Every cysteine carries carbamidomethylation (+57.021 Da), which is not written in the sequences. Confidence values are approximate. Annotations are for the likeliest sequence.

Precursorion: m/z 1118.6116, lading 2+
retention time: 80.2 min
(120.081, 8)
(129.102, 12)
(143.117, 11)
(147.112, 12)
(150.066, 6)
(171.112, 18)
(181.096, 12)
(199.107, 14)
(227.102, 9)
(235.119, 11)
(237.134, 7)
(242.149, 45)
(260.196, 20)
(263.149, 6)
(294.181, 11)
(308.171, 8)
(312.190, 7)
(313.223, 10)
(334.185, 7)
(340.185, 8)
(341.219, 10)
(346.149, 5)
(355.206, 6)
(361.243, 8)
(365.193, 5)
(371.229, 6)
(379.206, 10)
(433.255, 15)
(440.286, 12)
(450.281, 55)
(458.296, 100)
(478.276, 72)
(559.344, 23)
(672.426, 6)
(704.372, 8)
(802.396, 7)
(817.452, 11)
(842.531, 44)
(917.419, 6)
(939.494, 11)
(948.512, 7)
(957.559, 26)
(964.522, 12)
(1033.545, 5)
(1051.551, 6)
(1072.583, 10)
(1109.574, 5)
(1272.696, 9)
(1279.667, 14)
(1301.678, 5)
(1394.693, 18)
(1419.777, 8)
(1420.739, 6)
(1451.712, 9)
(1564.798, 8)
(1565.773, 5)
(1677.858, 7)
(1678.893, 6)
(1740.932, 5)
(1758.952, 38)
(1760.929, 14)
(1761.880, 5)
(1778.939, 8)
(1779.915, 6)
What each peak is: 147.112 [y1 +K], 260.196 [y2 +L], 361.243 [y3 +T], 458.296 [y4 +P], 559.344 [y5 +T], 672.426 [y6 +L], 842.531 [y8 +GL], 957.559 [y9 +N(+0.98)], 1072.583 [y10 +D], 1272.696 [y12 +SI], 1419.777 [y13 +F], 1758.952 [y16 +PEL], 948.512 [y17 2+ +H], 171.112 [b2 +GI], 242.149 [b3 +A], 341.219 [b4 +V], 478.276 [b5 +H], 704.372 [b7 +PE], 817.452 [b8 +L], 964.522 [b9 +F], 1051.551 [b10 +S], 1279.667 [b12 +ID], 1394.693 [b13 +N(+0.98)], 1451.712 [b14 +G], 1564.798 [b15 +L], 1778.939 [b17 +LT], 129.102 [y1-H2O], 440.286 [y4-H2O], 1740.932 [y16-H2O], 939.494 [y17-H2O 2+], 1760.929 [b17-H2O], 143.117 [a2], 313.223 [a4], 450.281 [a5], 181.096 [internal TP-H2O], 199.107 [internal TP], 227.102 [internal PE], 235.119 [internal HP], 237.134 [internal VH], 294.181 [internal LTP-H2O], 308.171 [internal AVH], 312.190 [internal LTP], 334.185 [internal VHP], 340.185 [internal PEL], 120.081 [imm(F)]
Possible sequences:
#1 GIAVHPELFSIDN(+0.98)GLLTPTLK - confident
Modifications: deamidation on N13
Formula: C103H166N24O31
Error: -2.9 ppm
Protein match: Long-chain-fatty-acid--CoA ligase 1 (Acsl1, P41216)
Residues: 656-676
Observed mass: 2235.209 Da

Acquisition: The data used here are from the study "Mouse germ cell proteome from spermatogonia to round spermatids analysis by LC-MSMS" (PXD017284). The analysed material came from Mus musculus. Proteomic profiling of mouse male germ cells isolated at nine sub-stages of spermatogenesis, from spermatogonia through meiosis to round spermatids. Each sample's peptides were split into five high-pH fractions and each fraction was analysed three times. Digestion was done with trypsin. Peptides were fragmented with HCD and the spectra were recorded on Q Exactive HF.